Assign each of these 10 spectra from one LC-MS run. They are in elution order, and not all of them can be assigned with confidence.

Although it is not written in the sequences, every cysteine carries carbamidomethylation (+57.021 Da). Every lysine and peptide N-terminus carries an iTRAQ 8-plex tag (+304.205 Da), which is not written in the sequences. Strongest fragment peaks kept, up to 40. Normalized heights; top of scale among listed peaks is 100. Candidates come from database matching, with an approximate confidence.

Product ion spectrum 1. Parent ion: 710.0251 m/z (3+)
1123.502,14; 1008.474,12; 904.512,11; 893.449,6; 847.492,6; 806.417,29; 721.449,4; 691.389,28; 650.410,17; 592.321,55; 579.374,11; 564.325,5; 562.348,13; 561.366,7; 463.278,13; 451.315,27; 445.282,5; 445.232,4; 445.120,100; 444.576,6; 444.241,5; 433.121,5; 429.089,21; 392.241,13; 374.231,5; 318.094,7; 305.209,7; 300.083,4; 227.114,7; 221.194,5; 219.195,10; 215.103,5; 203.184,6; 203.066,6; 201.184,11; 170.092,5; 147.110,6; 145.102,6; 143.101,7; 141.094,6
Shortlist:
1) SAEVDSDDTGGS(-18.01)AAQK (confidence 0.85)
Peak annotations: int(DS) at 203.07, int(VD) at 215.10, int(DSD-H2O) at 300.08, intact tag at 305.21, int(DSD) at 318.09, b1 at 392.24, int(DSDD) at 433.12, y7-NH3²⁺ at 444.24, y1 at 451.32, b2 at 463.28, y2-H2O at 561.37, y2-NH3 at 562.35, a3 at 564.33, y2 at 579.37, b3 at 592.32, y3 at 650.41, b4 at 691.39, y4 at 721.45, b5 at 806.42, y6 at 847.49, b6 at 893.45, y7 at 904.51, b7 at 1008.47, b8 at 1123.50

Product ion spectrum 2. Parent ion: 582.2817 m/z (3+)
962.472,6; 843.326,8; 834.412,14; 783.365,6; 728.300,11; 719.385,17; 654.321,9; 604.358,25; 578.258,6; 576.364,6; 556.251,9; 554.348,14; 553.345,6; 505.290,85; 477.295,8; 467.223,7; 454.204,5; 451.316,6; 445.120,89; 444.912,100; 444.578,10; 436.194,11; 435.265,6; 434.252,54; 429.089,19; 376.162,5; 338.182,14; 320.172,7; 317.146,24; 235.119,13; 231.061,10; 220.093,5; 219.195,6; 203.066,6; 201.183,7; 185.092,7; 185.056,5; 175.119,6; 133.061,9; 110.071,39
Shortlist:
1) EAVDDQESLHPSN (confidence 0.99)
Peak annotations: imm. H at 110.07, y1 at 133.06, int(PS) at 185.09, y2-NH3 at 203.07, y2 at 220.09, int(DD) at 231.06, int(HP) at 235.12, y3 at 317.15, int(SLH-H2O) at 320.17, int(SLH) at 338.18, b1 at 434.25, y4-H2O at 436.19, y4 at 454.20, int(ESLH) at 467.22, a2 at 477.30, b2 at 505.29, a3 at 576.36, b3 at 604.36, y6 at 654.32, b4 at 719.39, y7 at 783.37, b5 at 834.41, b6 at 962.47

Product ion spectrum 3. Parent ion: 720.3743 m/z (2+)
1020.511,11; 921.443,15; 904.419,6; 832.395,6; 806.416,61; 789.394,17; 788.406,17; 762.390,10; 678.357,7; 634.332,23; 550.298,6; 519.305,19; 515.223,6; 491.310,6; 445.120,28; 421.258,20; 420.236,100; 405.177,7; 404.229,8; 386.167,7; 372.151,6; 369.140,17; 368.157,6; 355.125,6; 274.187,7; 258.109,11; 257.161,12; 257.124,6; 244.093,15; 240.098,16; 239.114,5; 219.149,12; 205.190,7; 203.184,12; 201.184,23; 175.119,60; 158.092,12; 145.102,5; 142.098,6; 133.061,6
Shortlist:
1) DVN(+0.98)QQEFVR (confidence 0.99)
Peak annotations: y1-NH3 at 158.09, y1 at 175.12, int(QE-H2O) at 240.10, int(N(+0.98)Q) at 244.09, int(QQ) at 257.12, y2-NH3 at 257.16, int(QE) at 258.11, y2 at 274.19, int(QQE-H2O) at 368.16, int(N(+0.98)QQ) at 372.15, int(QQE) at 386.17, y3-NH3 at 404.23, int(QEF) at 405.18, b1 at 420.24, y3 at 421.26, a2 at 491.31, b2 at 519.31, y4 at 550.30, b3 at 634.33, y5 at 678.36, b4 at 762.39, y6-H2O at 788.41, y6-NH3 at 789.39, y6 at 806.42, y7-NH3 at 904.42, y7 at 921.44, y8 at 1020.51

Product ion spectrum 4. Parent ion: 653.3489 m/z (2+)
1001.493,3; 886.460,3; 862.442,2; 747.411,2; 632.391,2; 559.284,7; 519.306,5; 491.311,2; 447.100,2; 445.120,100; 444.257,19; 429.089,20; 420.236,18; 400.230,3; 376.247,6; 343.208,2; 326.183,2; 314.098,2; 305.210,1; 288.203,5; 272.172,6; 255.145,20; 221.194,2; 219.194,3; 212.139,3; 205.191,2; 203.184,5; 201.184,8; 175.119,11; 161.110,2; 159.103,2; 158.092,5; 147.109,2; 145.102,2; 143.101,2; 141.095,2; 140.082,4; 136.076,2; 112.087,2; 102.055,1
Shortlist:
1) DVLN(+0.98)DTAPR (confidence 0.99)
Peak annotations: imm. R-NH3 at 112.09, y1-NH3 at 158.09, y1 at 175.12, y2-NH3 at 255.15, y2 at 272.17, intact tag at 305.21, y3-NH3 at 326.18, y3 at 343.21, b1 at 420.24, y4 at 444.26, a2 at 491.31, b2 at 519.31, y5 at 559.28, b3 at 632.39, b4 at 747.41, b5 at 862.44, y8 at 886.46

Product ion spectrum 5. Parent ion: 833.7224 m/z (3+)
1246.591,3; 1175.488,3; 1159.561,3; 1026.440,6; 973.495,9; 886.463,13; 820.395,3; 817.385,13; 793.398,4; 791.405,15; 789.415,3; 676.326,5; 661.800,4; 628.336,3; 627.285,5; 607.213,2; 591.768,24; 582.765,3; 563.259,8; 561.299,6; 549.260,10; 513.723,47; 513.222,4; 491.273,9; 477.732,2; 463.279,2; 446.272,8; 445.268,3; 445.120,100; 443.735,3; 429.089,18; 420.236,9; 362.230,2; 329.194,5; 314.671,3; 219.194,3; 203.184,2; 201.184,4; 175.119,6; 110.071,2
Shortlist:
1) DAHEN(-17.03)GDVGASGESPLDDTAVR (confidence 0.70)
Peak annotations: imm. H at 110.07, y1 at 175.12, b3²⁺ at 314.67, b1 at 420.24, y8²⁺ at 443.74, y4 at 446.27, a2 at 463.28, b2 at 491.27, b7²⁺ at 513.72, y5 at 561.30, b8²⁺ at 563.26, b9-H2O²⁺ at 582.77, b9²⁺ at 591.77, b10²⁺ at 627.29, b3 at 628.34, b11-H2O²⁺ at 661.80, y6 at 676.33, y7 at 789.42, y8 at 886.46, y9 at 973.50, b7 at 1026.44, y11 at 1159.56, y12 at 1246.59

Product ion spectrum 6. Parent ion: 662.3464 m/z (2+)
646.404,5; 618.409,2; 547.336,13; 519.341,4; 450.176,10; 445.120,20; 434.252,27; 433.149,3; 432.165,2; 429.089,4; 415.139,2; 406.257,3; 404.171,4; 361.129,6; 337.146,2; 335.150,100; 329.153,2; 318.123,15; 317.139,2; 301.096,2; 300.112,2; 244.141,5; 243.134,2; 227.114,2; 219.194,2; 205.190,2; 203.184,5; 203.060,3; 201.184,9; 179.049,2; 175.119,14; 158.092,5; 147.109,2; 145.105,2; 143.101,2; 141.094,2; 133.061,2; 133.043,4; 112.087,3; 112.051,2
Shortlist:
1) ELVLDN(+0.98)CR (confidence 0.99)
Peak annotations: imm. R-NH3 at 112.09, imm. C(cam) at 133.04, y1-NH3 at 158.09, y1 at 175.12, y2-H2O at 317.14, y2-NH3 at 318.12, y2 at 335.15, a1 at 406.26, y3-H2O at 432.17, y3-NH3 at 433.15, b1 at 434.25, y3 at 450.18, a2 at 519.34, b2 at 547.34, a3 at 618.41, b3 at 646.40

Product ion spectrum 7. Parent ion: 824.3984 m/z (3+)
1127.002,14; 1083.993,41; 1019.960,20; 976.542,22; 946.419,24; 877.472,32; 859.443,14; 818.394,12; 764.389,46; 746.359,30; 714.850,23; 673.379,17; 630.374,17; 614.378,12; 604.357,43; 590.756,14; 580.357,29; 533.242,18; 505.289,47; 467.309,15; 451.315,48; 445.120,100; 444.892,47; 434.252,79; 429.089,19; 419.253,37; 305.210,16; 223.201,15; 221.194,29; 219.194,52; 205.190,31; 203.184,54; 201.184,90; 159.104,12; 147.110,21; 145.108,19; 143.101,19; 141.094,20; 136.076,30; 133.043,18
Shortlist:
1) EAVCIVLSDDTCSDEK with a sodium ion in place of a proton (+21.982 Da) (unlocalised) (confidence 0.90)
Peak annotations: imm. C(cam) at 133.04, intact tag at 305.21, b1 at 434.25, y1 at 451.32, b2 at 505.29, y2 at 580.36, y7²⁺ at 590.76, b3 at 604.36, b4 at 764.39, prec-H2O³⁺ at 818.39, b5 at 877.47, b6 at 976.54

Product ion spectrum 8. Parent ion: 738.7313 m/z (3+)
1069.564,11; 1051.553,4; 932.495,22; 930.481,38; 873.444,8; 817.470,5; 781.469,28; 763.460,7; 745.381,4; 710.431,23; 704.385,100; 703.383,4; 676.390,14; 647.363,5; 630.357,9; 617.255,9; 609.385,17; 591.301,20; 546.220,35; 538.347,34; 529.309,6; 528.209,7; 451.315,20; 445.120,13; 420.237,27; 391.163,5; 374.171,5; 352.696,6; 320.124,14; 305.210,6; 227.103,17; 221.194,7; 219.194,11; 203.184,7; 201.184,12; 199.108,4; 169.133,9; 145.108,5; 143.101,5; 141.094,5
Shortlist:
1) N(+0.98)GNLPEFGDAIATASK (confidence 0.98)
Peak annotations: int(PE-CO) at 199.11, int(PE) at 227.10, intact tag at 305.21, int(FGD) at 320.12, int(PEF) at 374.17, int(FGDA) at 391.16, b1 at 420.24, y1 at 451.32, y2 at 538.35, int(PEFGD) at 546.22, b3 at 591.30, y3 at 609.39, int(PEFGDA) at 617.26, a4 at 676.39, b4 at 704.39, y4 at 710.43, y5-H2O at 763.46, y5 at 781.47, b6 at 930.48

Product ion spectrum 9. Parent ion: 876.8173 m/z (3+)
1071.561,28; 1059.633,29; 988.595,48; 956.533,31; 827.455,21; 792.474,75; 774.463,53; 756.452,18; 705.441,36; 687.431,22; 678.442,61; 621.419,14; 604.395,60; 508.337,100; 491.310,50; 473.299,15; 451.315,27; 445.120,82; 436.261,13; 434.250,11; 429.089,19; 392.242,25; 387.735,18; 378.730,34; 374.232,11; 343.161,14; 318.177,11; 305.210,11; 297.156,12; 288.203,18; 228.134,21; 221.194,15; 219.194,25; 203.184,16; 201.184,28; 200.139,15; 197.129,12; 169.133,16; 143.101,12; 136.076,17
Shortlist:
1) SVLTSPVAN(+0.98)GVNLDYDGLGK (confidence 0.65)
2) SVLTSPVANGVN(+0.98)LDYDGLGK (confidence 0.20)
3) SVLTSPVANGVNLDYDGLGK picked at isotope +1 (confidence 0.05)
Peak annotations, assuming the first: imm. Y at 136.08, int(PV-CO) at 169.13, int(PV) at 197.13, int(NL-CO) at 200.14, int(NL) at 228.13, intact tag at 305.21, int(NLD) at 343.16, b1 at 392.24, y1 at 451.32, b2-H2O at 473.30, b2 at 491.31, y2 at 508.34, b3 at 604.40, y3 at 621.42, y4 at 678.44, b4-H2O at 687.43, b4 at 705.44, b5-H2O at 774.46, b5 at 792.47, y6 at 956.53, b7 at 988.60, b8 at 1059.63, y7 at 1071.56

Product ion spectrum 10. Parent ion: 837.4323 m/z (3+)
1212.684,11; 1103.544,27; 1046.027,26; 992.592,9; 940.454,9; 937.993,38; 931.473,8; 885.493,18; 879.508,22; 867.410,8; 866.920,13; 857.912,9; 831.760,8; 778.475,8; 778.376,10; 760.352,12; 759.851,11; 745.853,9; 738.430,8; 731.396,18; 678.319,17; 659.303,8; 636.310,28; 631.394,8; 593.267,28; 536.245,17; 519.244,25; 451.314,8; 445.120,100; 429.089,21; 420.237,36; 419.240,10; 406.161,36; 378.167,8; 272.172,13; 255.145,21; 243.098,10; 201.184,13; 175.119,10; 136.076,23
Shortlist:
1) DTDAAVGDNIGYITFVLFPR and a sodium ion in place of a proton (+21.982 Da), position not fixed by the fragments (confidence 0.90)
Peak annotations: imm. Y at 136.08, y1 at 175.12, y2-NH3 at 255.15, y2 at 272.17, y3 at 419.24, b1 at 420.24, y5 at 631.39, b3 at 636.31, prec-NH3³⁺ at 831.76, y7 at 879.51, y17²⁺ at 937.99, y8 at 992.59, y19²⁺ at 1046.03, y10 at 1212.68

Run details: Taxonomy: Rattus rattus. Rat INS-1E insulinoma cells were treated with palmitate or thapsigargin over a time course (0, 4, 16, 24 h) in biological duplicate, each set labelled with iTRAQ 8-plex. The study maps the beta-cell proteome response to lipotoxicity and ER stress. The sample: material: INS-1E insulinoma cells; strain: INS-1E. Enzymatic digestion was performed using trypsin. Spectra from LTQ Orbitrap Velos, fragmentation method HCD.